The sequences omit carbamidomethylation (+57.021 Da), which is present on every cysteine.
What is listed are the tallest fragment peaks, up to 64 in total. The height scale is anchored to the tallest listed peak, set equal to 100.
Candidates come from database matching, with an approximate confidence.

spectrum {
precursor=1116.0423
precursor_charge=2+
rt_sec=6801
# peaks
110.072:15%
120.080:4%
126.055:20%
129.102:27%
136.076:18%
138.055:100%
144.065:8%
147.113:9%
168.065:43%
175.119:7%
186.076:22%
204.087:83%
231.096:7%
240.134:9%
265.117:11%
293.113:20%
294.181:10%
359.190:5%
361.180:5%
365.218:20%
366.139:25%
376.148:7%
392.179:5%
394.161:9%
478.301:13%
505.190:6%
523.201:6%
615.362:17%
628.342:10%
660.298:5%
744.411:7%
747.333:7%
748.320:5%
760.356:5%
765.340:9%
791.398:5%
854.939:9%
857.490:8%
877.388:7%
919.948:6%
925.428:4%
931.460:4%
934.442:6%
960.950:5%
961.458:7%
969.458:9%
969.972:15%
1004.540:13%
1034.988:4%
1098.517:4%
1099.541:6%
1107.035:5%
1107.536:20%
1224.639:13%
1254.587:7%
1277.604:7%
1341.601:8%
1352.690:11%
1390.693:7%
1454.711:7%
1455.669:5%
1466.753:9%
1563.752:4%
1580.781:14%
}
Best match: YETEKNNGAGYFLEHLAFK (high)
Modifications: none
Calculated mass: 2230.0695 Da
Matched intensity: 48%
Neutral mass: 2230.070 Da
Peak labels:
y1 +K: 147.113
y2 +F: 294.181
y3 +A: 365.218
y4 +L: 478.301
y5 +H: 615.362
y6 +E: 744.411
y7 +L: 857.490
y8 +F: 1004.540
y10 +GY: 1224.639
y12 +GA: 1352.690
y13 +N: 1466.753
y14 +N: 1580.781
y15++ +K: 854.939
y17++ +TE: 969.972
b2 +YE: 293.113
b3 +T: 394.161
b4 +E: 523.201
b6 +KN: 765.340
b15++: 877.388
b17++ +LA: 969.458
y1-H2O: 129.102
y14-NH3: 1563.752
y17-NH3++: 961.458
b3-H2O: 376.148
b4-H2O: 505.190
b6-H2O: 747.333
b6-NH3: 748.320
b16-NH3++: 925.428
b17-NH3++: 960.950
a2: 265.117
prec-H2O++: 1107.035
prec-NH3++: 1107.536
int(ET): 231.096
int(TEK): 359.190
imm. H: 110.072
imm. F: 120.080
imm. Y: 136.076

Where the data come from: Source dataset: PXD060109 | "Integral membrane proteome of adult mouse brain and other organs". Species sampled: Mus musculus. Experimental condition: genotype: wild type; material: kidney; extract: integral membrane fraction (carbonate-extracted); time: adult. Enzyme used for proteolysis: trypsin.